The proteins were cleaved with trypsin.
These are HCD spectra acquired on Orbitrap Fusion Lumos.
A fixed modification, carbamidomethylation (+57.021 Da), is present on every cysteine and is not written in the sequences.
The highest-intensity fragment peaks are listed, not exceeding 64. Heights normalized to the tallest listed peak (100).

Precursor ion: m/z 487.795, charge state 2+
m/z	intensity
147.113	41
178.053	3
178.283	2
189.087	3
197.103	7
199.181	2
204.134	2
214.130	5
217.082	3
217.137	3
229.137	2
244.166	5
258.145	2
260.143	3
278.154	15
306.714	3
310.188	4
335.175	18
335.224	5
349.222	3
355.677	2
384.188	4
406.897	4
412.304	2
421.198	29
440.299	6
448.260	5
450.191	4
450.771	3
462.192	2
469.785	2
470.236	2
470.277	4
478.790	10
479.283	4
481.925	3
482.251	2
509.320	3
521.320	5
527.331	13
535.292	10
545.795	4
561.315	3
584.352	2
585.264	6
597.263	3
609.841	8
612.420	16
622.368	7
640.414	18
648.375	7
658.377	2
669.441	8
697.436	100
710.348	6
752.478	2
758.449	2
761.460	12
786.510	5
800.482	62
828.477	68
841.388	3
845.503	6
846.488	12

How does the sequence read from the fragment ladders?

The precursor's neutral mass is 973.575 Da, given m/z 487.795 and charge 2+.

With water plus a proton (19.018) as the starting point, the y ladder from the C-terminus reads:
y1 147.113: +128.095 = K
y2 278.154: +131.041 = M
y3 335.175: +57.021 = G
y4 448.260: +113.085 = L/I
y5 535.292: +87.032 = S
y6 648.375: +113.083 = L/I
y7 761.460: +113.085 = L/I
From the last y ion to the intact peptide (MH+): 213.12 = perhaps G + R, or N + V (order unknown)

The b ladder begins at 1.007 (a proton) and is read from the N-terminus:
b2 214.130: +213.123 = perhaps G + R, or N + V (order unknown)
b4 440.299: +226.169 = possibly L/I + L/I
b5 527.331: +87.032 = S
b6 640.414: +113.083 = L/I
b7 697.436: +57.022 = G
b8 828.477: +131.041 = M
Taking water and the last b ion from MH+ leaves 128.10 = K

So far the sequence reads [213.123 Da]LLSLGMK, with masses in place of the unread parts. Leu and Ile weigh the same, so both are written L.

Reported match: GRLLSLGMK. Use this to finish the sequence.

- GR: calculated 213.123, observed 213.123
Its calculated mass is 973.574 Da, and the precursor gives 973.575.

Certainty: 99%
Fragment ions: 147.113 = y1, 197.103 = b2-17, 214.130 = b2, 258.145 = internal SLG, 260.143 = y2-18, 278.154 = y2, 310.188 = b3-17, 335.175 = y3, 349.222 = b7^2, 412.304 = a4, 440.299 = b4, 448.260 = y4, 450.771 = y8-17^2, 478.790 = p-18^2, 479.283 = p-17^2, 509.320 = b5-18, 527.331 = b5, 535.292 = y5, 612.420 = a6, 640.414 = b6, 648.375 = y6, 669.441 = a7, 697.436 = b7, 761.460 = y7, 800.482 = a8, 828.477 = b8